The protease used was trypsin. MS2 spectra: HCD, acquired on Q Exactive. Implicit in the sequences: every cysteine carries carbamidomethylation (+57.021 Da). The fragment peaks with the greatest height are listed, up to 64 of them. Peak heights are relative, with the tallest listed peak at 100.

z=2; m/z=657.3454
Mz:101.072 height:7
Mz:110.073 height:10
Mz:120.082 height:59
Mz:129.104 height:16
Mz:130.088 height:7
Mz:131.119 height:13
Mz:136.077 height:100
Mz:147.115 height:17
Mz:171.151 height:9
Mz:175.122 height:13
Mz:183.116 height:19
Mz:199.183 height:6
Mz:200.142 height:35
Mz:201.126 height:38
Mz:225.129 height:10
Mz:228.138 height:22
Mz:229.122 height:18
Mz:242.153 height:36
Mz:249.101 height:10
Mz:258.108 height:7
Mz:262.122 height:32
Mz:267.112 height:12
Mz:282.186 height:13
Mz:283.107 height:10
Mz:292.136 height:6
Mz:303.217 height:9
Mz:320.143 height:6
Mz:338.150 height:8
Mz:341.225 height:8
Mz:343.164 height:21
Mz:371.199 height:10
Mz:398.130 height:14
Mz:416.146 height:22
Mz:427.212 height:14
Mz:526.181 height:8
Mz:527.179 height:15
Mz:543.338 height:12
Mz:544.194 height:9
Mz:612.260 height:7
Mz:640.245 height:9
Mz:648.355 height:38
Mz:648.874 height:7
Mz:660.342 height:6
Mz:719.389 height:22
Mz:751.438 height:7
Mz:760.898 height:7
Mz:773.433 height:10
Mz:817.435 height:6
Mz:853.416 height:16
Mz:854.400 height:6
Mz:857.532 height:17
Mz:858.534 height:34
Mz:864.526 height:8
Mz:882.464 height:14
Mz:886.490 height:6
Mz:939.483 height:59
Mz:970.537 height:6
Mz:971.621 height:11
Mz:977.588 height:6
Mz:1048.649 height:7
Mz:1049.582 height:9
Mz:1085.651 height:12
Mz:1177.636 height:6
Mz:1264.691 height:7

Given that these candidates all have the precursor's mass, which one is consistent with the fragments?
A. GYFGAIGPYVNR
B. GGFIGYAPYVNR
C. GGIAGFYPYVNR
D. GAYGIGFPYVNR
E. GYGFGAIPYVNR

(B)

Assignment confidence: very high, 99%
Explained peaks:
m/z 175.122: y1
m/z 648.355: y5
m/z 719.389: y6
m/z 882.464: y7
m/z 939.483: y8
m/z 262.122: b3
m/z 120.082: immonium F
m/z 136.077: immonium Y